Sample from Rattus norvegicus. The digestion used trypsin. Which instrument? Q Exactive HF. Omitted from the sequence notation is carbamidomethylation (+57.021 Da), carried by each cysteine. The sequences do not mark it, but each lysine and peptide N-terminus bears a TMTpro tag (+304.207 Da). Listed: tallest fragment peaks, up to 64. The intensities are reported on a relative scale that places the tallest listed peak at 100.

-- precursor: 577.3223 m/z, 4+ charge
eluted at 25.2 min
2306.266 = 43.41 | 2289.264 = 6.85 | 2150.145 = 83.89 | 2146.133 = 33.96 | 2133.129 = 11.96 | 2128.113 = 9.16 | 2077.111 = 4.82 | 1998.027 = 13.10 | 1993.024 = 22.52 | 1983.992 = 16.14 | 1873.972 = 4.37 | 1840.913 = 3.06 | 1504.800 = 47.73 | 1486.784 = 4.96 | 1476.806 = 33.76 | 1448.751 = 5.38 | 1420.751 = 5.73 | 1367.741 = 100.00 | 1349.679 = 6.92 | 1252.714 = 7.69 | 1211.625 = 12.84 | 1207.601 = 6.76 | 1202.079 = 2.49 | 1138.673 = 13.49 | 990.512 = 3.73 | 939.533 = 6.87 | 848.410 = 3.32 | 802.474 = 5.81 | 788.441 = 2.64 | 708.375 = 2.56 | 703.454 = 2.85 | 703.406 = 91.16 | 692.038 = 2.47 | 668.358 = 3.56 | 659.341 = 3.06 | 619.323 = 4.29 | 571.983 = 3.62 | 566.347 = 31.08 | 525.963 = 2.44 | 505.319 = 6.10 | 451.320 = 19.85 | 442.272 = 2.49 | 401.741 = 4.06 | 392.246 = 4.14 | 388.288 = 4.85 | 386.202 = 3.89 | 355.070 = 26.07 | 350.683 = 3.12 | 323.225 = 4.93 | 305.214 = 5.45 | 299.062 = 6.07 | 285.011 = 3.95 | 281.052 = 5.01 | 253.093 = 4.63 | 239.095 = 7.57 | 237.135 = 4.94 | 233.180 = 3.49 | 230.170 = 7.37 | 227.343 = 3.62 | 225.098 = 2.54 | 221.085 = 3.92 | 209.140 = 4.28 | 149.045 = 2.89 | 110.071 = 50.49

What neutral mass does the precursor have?
Computed: 2305.260 Da. Method: (m/z − 1.00728) × 4.

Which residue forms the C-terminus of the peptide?
Lysine, symbol K.

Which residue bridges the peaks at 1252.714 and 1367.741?
A gap of 115.027 fits aspartate (D), residue mass 115.027.

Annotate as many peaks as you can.
y1 +K = 451.320, y2 +D = 566.347, y3 +H = 703.406, y4 +V = 802.474, y4^2+ = 401.741, y5 +H = 939.533, b1 +S = 392.246, b4^2+ +KGQ = 505.319, b5 +E = 1138.673, b6 +N = 1252.714, b7 +D = 1367.741, b8 +H = 1504.800, b11^3+ +VHD = 619.323, b8-18 = 1486.784, a8 = 1476.806, precursor = 2306.266, HV-28 internal = 209.140, DH-28 internal = 225.098, HV internal = 237.135, DH internal = 253.093, Imm-H = 110.071, intact tag = 305.214

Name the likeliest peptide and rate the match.
SKGQENDHVHDK
Confidence in the match: 0.99
Close rivals: nothing close

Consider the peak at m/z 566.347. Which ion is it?
That's y2 at m/z 566.347, in other words the last 2 residues (DK), charge 1+.

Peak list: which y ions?
y1, y2, y3, y4 and y5.

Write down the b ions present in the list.
b1, b4, b5, b6, b7, b8 and b11.

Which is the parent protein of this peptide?
Peptidyl-prolyl cis-trans isomerase G (Ppig, O55035), residues 723 to 734.